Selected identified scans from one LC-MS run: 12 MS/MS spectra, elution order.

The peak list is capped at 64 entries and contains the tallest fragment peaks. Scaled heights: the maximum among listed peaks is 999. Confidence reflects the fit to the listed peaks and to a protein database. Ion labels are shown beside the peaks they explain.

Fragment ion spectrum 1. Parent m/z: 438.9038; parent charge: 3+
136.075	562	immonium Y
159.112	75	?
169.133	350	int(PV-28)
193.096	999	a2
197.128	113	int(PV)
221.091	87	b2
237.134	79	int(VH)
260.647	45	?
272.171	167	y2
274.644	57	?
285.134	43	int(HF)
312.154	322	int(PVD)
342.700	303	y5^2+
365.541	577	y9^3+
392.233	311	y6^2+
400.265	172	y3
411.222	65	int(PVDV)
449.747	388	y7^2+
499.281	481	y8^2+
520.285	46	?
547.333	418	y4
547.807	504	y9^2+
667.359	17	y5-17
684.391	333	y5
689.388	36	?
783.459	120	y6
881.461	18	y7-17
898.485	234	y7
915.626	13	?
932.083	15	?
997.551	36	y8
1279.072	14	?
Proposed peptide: GYPVDVHFKPR
Estimated probability: 99%
Precursor mass error: +1.2 ppm
Bonds covered: 8 of 10
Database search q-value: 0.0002
Protein match: Flavin-binding monooxygenase (MSMEI_1992, I7FI54)
Residues whose order the peaks leave open: G1-Y2, P10-R11

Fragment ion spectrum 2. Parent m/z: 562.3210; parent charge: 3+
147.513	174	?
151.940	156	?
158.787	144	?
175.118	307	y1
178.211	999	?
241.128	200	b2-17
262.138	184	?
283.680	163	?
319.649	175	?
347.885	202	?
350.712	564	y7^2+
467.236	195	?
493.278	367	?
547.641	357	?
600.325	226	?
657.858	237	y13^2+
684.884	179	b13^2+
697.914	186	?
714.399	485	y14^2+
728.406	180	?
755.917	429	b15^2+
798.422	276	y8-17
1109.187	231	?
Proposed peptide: TRISIEVADRGVAAAR
Estimated probability: 90%
Precursor mass error: +1.9 ppm
Bonds covered: 5 of 15
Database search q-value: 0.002
Residues whose order the peaks leave open: T1-R2, S4-D9, R10-A13

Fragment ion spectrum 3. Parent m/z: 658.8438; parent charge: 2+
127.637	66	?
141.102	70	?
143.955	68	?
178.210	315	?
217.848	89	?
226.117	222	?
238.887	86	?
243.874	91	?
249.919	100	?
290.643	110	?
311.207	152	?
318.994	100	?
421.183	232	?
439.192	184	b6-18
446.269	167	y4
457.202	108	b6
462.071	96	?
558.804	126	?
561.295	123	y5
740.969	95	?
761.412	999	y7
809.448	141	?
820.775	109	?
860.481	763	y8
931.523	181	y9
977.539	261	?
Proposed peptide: SGGPSAVTVDAVTR
Estimated probability: 90%
Precursor mass error: -0.1 ppm
Bonds covered: 5 of 13
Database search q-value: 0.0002
Protein match: Transcriptional regulator, TetR family protein (MSMEG_1430, A0QSC4)
Residues whose order the peaks leave open: S1-S5, T8-V9, A11-R14

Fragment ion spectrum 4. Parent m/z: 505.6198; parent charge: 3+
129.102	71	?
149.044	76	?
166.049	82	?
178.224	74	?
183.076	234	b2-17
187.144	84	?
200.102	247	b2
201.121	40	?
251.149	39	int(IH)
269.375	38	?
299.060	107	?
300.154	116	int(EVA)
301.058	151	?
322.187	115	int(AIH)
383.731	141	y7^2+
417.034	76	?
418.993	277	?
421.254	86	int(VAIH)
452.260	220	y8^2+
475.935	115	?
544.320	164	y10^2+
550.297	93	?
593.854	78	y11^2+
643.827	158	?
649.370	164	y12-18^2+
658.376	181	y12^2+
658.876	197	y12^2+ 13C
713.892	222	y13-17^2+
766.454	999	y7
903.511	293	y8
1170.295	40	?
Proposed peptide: AQEVAIHPALRPNV
Estimated probability: 90%
Precursor mass error: +0.7 ppm
Bonds covered: 5 of 13
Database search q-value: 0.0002
Protein match: Molybdenum import ATP-binding protein ModC (MSMEG_2014, A0QTZ0)
Residues whose order the peaks leave open: A1-Q2, A5-I6, P8-V14

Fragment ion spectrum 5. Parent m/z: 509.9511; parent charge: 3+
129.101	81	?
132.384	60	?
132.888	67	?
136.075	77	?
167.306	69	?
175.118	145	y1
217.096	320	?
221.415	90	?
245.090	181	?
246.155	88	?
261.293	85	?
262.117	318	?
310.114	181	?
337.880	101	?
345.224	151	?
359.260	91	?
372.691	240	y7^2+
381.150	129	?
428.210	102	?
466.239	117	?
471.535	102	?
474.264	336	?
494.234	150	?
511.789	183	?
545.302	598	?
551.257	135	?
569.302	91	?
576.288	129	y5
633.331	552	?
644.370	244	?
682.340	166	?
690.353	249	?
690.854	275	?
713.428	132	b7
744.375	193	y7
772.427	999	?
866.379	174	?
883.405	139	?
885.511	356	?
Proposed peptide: ARTLTGIAPAGGWTR
Estimated probability: 90%
Precursor mass error: -0.2 ppm
Bonds covered: 4 of 14
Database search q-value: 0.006
Protein match: Hydrolase, alpha/beta fold family protein, putative (MSMEG_1655, A0QSZ4)
Residues whose order the peaks leave open: A1-I7, P9-A10, G11-T14
Probably co-isolated: FNAGDHLGAVAEVAR (3+), giving y2 246.155, b2 262.117, y3 345.224, y4 474.264, y5 545.302, y6 644.370, y8 772.427, b9 883.405, y9 885.511

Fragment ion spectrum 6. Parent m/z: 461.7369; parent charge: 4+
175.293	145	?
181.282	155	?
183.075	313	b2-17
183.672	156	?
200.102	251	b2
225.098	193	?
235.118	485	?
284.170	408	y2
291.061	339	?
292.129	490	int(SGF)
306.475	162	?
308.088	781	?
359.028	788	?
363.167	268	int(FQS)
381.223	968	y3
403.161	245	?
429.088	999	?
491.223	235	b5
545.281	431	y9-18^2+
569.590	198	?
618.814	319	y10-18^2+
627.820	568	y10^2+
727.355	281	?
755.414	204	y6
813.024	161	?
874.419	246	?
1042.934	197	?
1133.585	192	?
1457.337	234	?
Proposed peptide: AQSGFVFQSHNLFPHK
Estimated probability: 90%
Precursor mass error: +1.1 ppm
Bonds covered: 6 of 15
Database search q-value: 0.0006
Protein match: ABC transporter, ATP-binding protein (MSMEG_6309, A0R5T8)
Residues whose order the peaks leave open: A1-Q2, S3-F5, F7-H10, N11-F13, H15-K16

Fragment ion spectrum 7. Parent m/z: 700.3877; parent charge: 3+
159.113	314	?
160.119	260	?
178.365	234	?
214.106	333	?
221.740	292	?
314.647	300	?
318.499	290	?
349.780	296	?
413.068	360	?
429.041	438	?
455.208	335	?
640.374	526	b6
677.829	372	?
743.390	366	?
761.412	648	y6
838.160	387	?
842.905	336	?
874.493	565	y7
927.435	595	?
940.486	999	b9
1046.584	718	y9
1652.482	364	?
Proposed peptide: GRVVLDGQDLTALSEKELR
Estimated probability: 90%
Precursor mass error: +1.4 ppm
Bonds covered: 5 of 18
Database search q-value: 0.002
Residues whose order the peaks leave open: G1-D6, G7-D9, T11-A12, S14-R19

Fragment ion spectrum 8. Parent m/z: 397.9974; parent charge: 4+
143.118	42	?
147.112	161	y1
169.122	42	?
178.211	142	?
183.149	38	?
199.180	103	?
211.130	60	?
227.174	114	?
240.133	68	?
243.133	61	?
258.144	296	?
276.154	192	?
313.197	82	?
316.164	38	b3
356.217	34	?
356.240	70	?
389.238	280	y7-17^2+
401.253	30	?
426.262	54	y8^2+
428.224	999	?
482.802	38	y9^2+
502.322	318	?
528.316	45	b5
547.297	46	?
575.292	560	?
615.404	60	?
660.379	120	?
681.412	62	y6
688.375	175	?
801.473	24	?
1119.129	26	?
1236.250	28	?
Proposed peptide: APFLVPLGIGAHLRK
Estimated probability: 90%
Precursor mass error: -0.5 ppm
Bonds covered: 6 of 14
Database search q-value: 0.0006
Protein match: Zn-dependent hydrolase of the beta-lactamase fold-like protein (MSMEI_5488, I7FSV3)
Residues whose order the peaks leave open: A1-F3, L4-V5, G8-I9, G10-R14
Probably co-isolated: RGVDFLILEK (3+), giving y2 276.154, b3 313.197, b4 428.224, y4 502.322, b5 575.292, y5 615.404, b6 688.375

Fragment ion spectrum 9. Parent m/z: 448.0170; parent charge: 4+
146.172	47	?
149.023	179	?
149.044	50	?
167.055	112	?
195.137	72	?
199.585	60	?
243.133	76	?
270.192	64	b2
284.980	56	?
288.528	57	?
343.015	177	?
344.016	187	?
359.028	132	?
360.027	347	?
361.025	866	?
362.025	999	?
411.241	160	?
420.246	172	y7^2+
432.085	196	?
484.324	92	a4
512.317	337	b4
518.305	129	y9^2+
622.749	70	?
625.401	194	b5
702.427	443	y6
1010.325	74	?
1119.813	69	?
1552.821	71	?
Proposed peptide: LRIELEPVHPFVALR
Estimated probability: 90%
Precursor mass error: -1.2 ppm
Bonds covered: 6 of 14
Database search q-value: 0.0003
Protein match: Delta(24)-sterol reductase (MSMEG_6283, A0R5R4)
Residues whose order the peaks leave open: L1-R2, I3-E4, P7-V8, P10-R15

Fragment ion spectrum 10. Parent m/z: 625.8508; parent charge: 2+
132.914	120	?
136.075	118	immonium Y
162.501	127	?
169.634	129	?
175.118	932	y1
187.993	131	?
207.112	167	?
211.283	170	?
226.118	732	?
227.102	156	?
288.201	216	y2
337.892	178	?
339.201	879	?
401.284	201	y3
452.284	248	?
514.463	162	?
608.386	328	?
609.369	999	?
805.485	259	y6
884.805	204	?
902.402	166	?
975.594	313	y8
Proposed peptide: AGM(ox)GIQYLLLR
Estimated probability: 99%
Precursor mass error: +1.4 ppm
Bonds covered: 5 of 10
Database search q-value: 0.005
Protein match: Glucose-methanol-choline oxidoreductase:FAD dependentoxidoreductase:GMC oxidoreductase (MSMEI_3295, I7FM11)
Residues whose order the peaks leave open: A1-M3, G4-I5, Q6-L8

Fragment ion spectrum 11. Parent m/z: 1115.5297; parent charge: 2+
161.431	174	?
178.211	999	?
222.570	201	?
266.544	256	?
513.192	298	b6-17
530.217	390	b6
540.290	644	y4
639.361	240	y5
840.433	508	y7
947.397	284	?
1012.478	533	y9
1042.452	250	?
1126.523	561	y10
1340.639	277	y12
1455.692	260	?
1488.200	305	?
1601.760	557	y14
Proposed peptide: SANADAVFNTLNGDSNVAFFR
Estimated probability: 90%
Precursor mass error: -0.1 ppm
Bonds covered: 8 of 20
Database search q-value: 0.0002
Protein match: Extracellular ligand-binding receptor (MSMEI_2907, I7G843)
Residues whose order the peaks leave open: S1-A6, F8-N9, T10-L11, G13-D14, S15-N16, A18-R21

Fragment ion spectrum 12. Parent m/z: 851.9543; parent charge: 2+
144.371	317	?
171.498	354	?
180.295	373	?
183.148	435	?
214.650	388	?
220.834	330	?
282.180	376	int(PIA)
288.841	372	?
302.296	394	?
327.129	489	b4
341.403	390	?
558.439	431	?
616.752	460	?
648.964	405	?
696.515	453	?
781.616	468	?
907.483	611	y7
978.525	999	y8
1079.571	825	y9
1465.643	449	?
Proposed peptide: GGDPIALTATEFELLR
Estimated probability: 90%
Precursor mass error: +0.2 ppm
Bonds covered: 4 of 15
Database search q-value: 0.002
Residues whose order the peaks leave open: G1-P4, I5-L7, T10-R16

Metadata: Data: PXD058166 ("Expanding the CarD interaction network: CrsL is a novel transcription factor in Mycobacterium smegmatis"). Sample source (organism): Mycolicibacterium smegmatis. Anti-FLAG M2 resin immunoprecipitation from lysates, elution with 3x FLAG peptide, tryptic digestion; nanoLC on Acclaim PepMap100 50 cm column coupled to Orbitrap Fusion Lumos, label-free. Conditions of this sample: material: cells; genotype: wild type (untagged); time: stationary phase (24 h); medium: Middlebrook 7H9 with 0.2% glycerol and 0.05% Tween 80; extract: anti-FLAG immunoprecipitation eluate. The enzyme used for digestion was trypsin. Note that the data were acquired on Orbitrap Fusion Lumos with HCD fragmentation.